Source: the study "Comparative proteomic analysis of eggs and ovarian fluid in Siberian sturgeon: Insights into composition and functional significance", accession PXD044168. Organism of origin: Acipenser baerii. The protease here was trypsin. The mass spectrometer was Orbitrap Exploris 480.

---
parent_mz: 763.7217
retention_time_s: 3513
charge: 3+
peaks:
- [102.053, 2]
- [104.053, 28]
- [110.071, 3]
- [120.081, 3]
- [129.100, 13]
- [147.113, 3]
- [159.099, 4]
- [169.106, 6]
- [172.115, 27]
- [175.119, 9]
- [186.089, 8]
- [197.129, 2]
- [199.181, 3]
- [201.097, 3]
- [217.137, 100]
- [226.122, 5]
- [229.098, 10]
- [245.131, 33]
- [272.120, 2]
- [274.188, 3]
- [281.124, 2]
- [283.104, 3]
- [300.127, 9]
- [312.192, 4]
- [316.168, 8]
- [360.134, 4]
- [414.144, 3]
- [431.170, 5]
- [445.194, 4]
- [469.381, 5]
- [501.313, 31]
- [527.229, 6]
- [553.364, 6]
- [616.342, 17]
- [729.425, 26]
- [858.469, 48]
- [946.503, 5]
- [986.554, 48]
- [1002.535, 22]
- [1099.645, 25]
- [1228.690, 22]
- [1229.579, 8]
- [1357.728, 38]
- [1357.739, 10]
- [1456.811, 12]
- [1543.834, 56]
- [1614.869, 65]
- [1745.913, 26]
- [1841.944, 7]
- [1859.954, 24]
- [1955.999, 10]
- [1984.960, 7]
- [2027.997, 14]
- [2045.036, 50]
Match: MLANNMASVEELKEIDVQVR (almost certain)
Molecular formula: C96H165N27O33S2
Calculated monoisotopic mass: 2288.1505 Da
Cleavages seen: 17 of 19
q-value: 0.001
Neutral mass: 2288.143 Da
Residues the ladder does not order: M1-L2, V17-Q18
Peaks accounted for:
217.137  a2
1614.869  y14
1543.834  y13
2045.036  y18
986.554  y8
858.469  y7
1357.728  y11
245.131  b2
501.313  y4
104.053  imm M
1745.913  y15
729.425  y6
1099.645  y9
1859.954  y16
1228.690  y10
616.342  y5
2027.997  y18-NH3
1456.811  y12
1955.999  y17-H2O
175.119  y1
186.089  int. AN
316.168  b3
1841.944  y16-H2O
527.229  b5-NH3
431.170  int. ANNM
360.134  int. NNM
445.194  int. SVEE
274.188  y2